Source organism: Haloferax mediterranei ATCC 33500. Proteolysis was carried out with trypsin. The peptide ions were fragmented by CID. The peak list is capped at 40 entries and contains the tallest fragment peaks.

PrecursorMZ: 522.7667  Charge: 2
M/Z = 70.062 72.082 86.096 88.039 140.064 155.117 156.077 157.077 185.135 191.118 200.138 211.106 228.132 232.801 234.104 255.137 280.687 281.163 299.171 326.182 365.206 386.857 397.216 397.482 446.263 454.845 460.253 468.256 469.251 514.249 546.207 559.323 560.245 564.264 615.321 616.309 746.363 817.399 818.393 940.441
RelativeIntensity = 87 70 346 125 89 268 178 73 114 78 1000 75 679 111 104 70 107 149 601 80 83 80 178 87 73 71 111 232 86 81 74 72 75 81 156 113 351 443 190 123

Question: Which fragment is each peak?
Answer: 156.077 y1 +H; 326.182 y3 +AV; 397.216 y4 +A; 468.256 y5 +A; 615.321 y6 +F; 746.363 y7 +M; 817.399 y8 +A; 228.132 b2 +NL; 299.171 b3 +A; 211.106 b2-NH3; 281.163 b3-H2O; 560.245 b5-NH3; 200.138 a2; 514.249 precursor-NH3(2+); 72.082 imm. V; 86.096 imm. L/I

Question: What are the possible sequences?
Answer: NLAMFAAAVH, probability 99%

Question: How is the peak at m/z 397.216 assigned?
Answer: m/z 397.216 is assigned as y4, that is, the last 4 residues (AAVH), charge 1+.